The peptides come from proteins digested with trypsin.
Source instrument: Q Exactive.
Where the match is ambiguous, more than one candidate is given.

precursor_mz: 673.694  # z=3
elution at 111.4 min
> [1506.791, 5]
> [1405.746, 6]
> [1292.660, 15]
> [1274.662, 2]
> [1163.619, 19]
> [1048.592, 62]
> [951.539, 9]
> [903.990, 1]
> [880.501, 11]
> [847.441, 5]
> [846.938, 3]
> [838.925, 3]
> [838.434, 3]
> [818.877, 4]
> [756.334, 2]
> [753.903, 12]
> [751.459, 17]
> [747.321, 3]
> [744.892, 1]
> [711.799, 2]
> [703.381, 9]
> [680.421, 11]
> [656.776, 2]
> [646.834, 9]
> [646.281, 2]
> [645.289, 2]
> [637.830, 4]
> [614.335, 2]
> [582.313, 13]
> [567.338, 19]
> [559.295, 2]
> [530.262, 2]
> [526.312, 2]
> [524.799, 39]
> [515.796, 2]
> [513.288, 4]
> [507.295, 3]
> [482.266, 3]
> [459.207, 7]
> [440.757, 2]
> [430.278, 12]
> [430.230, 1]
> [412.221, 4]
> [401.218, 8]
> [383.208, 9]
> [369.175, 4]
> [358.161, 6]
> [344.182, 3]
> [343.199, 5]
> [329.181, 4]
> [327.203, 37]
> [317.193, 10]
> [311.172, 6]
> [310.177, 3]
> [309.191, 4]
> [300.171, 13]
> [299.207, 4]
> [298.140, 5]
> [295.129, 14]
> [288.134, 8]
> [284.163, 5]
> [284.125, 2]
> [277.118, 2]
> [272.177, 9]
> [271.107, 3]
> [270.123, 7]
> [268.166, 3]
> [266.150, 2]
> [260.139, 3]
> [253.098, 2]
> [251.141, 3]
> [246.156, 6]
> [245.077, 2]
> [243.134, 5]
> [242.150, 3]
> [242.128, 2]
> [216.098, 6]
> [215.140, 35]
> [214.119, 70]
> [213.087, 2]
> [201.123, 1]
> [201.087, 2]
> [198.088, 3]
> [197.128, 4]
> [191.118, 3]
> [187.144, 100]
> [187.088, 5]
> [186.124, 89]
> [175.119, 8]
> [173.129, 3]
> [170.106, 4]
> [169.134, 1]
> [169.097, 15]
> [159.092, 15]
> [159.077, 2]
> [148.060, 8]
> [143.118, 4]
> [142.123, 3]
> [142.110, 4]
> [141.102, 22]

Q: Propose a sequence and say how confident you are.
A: NVLWTLEDPAEALHLAAR
Confidence in the match: confident

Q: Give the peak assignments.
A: 175.119 [y1] | 246.156 [y2] | 317.193 [y3] | 430.278 [y4] | 567.338 [y5] | 680.421 [y6] | 751.459 [y7] | 880.501 [y8] | 440.757 [y8++] | 951.539 [y9] | 1048.592 [y10] | 524.799 [y10++] | 1163.619 [y11] | 582.313 [y11++] | 1292.660 [y12] | 646.834 [y12++] | 1405.746 [y13] | 703.381 [y13++] | 1506.791 [y14] | 753.903 [y14++] | 846.938 [y15++] | 214.119 [b2] | 327.203 [b3] | 513.288 [b4] | 614.335 [b5] | 515.796 [y10-H2O++] | 1274.662 [y12-H2O] | 637.830 [y12-H2O++] | 744.892 [y14-H2O++] | 309.191 [b3-H2O] | 310.177 [b3-NH3] | 186.124 [a2] | 299.207 [a3] | 141.102 [internal PA-CO] | 169.097 [internal PA] | 187.144 [internal TL-CO] | 197.128 [internal TL-H2O] | 201.087 [internal AE] | 213.087 [internal DP] | 215.140 [internal TL] | 243.134 [internal LE] | 245.077 [internal ED] | 260.139 [internal WT-CO] | 270.123 [internal WT-H2O] | 272.177 [internal LW-CO] | 284.125 [internal DPA] | 288.134 [internal WT] | 298.140 [internal PAE] | 300.171 [internal LW] | 344.182 [internal TLE] | 358.161 [internal LED] | 369.175 [internal PAEA] | 383.208 [internal LWT-H2O] | 401.218 [internal LWT] | 459.207 [internal TLED] | 482.266 [internal PAEAL] | 530.262 [internal WTLE] | 159.092 [imm. W] | 847.441 [y15++ 13C]